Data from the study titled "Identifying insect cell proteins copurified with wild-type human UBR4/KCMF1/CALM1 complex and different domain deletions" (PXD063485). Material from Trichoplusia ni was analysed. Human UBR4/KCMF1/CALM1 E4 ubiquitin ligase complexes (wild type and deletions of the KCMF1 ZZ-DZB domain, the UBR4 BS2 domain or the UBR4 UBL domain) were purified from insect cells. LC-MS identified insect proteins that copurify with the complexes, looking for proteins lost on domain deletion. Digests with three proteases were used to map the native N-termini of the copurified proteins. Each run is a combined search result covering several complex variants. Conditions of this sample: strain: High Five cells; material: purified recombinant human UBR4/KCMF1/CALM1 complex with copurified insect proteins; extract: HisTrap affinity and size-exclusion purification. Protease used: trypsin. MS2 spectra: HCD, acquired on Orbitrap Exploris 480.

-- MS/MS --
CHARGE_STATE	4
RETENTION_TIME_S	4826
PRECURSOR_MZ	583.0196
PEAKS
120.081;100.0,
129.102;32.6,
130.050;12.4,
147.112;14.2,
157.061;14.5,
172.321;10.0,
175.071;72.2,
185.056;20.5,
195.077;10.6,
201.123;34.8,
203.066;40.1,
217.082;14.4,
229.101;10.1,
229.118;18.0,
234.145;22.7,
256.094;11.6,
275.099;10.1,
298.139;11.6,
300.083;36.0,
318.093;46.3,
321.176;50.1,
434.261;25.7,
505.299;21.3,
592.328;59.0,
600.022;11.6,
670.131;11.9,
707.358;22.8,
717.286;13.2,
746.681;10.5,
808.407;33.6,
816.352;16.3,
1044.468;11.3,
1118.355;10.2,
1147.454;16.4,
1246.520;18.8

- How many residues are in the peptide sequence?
  It contains 21 residues.

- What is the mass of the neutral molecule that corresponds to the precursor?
  Neutral mass = 4 × (m/z − 1.00728) = 2328.049 Da.

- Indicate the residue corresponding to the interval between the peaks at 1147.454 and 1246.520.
  The separation is 99.066, consistent with valine (V) at residue mass 99.068.

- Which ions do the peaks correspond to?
  147.112 → y1 +K
234.145 → y2 +S
321.176 → y3 +S
434.261 → y4 +I
505.299 → y5 +A
592.328 → y6 +S
707.358 → y7 +D
808.407 → y8 +T
203.066 → b2 +DS
318.093 → b3 +D
1147.454 → b10
1246.520 → b11 +V
129.102 → y1-H2O
185.056 → b2-H2O
300.083 → b3-H2O
175.071 → a2
201.123 → internal-IS
217.082 → internal-TD
229.118 → internal-DL
120.081 → imm F

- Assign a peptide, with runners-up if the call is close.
  DSDLEYATHDVFQTDSAISSK - 0.99